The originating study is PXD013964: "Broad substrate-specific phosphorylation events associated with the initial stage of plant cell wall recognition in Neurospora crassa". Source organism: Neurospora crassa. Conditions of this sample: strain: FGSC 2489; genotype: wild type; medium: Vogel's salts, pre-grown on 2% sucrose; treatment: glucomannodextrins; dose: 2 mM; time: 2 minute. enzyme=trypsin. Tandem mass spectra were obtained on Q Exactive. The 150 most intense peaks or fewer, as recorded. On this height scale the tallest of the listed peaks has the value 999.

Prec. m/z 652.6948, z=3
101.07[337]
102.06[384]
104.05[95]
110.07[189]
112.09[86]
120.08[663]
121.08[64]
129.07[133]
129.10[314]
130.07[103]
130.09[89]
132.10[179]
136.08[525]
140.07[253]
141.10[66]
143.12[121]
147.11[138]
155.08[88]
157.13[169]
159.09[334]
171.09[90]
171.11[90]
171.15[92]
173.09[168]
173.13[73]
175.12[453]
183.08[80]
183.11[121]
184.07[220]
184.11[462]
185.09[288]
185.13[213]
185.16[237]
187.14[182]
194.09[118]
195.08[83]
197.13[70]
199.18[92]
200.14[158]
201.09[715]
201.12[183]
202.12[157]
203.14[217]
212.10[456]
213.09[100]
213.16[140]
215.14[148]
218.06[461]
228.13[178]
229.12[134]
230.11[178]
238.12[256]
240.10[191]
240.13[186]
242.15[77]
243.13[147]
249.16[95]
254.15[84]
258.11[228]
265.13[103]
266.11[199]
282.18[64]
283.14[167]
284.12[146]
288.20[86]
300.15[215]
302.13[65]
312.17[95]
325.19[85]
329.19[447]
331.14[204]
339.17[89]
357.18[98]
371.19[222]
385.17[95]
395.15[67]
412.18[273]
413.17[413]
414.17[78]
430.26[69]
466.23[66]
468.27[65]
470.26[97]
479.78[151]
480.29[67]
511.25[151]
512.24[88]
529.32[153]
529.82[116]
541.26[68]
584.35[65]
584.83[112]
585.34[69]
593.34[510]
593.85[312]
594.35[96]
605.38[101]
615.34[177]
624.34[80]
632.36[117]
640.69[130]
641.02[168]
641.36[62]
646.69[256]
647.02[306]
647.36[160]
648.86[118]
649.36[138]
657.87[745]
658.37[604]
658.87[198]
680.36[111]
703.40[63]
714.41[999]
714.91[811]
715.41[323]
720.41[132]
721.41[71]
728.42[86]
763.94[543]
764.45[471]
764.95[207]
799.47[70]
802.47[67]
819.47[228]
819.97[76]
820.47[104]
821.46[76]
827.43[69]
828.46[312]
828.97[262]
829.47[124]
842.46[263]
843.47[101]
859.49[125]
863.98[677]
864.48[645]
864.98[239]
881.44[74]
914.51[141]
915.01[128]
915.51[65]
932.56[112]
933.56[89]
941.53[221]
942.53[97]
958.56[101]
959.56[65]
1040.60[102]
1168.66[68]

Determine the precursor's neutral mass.
The m/z less the proton mass (1.00728), all multiplied by 3, is 1955.063 Da.

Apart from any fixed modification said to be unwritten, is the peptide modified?
No reportable modification.

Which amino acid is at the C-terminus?
R, arginine.

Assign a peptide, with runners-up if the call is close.
QTAEVIEQVVNIFRPGR (confidence 0.99)

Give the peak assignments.
101.07,a1
102.06,imm. E
112.09,imm. R-17
120.08,imm. F
121.08,imm. F isotope
155.08,internal PG
173.09,internal TA
175.12,y1
183.08,internal AE-18
185.16,internal VI-28
200.14,internal QV-28
201.09,internal AE
201.12,internal EV-28
202.12,a2
212.10,b2-18
213.09,b2-17
213.16,internal VI
215.14,internal IE-28
228.13,internal QV
229.12,internal EV
230.11,b2
240.10,internal EQ-18
243.13,internal IE
258.11,internal EQ
283.14,b3-18
284.12,b3-17
300.15,internal AEV
302.13,internal TAE
312.17,y3-17
329.19,y3
339.17,internal EQV-18
357.18,internal EQV
371.19,internal IEQ
412.18,b4-18
413.17,b4-17
414.17,b4-17 isotope
468.27,y4-17
470.26,internal VIEQ
479.78,y8^2
480.29,y8^2 isotope
511.25,b5-18
512.24,b5-17
529.32,y9^2
529.82,y9^2 isotope
584.83,y10-17^2
585.34,y10-17^2 isotope
593.34,y10^2
593.85,y10^2 isotope
594.35,y10^2 2nd isotope
615.34,y5-17
624.34,b6-18
632.36,y5
646.69,precursor-18^3
647.02,precursor-18^3 isotope
647.36,precursor-18^3 2nd isotope
648.86,y11-18^2
649.36,y11-18^2 isotope
657.87,y11^2
658.37,y11^2 isotope
658.87,y11^2 2nd isotope
714.41,y12^2
714.91,y12^2 isotope
715.41,y12^2 2nd isotope
728.42,y6-17
763.94,y13^2
764.45,y13^2 isotope
764.95,y13^2 2nd isotope
828.46,y14^2
828.97,y14^2 isotope
829.47,y14^2 2nd isotope
842.46,y7-17
843.47,y7-17 isotope
859.49,y7
863.98,y15^2
864.48,y15^2 isotope
864.98,y15^2 2nd isotope
881.44,b8-18
914.51,y16^2
915.01,y16^2 isotope
915.51,y16^2 2nd isotope
941.53,y8-17
942.53,y8-17 isotope
958.56,y8
959.56,y8 isotope
1040.60,y9-17
1168.66,y10-17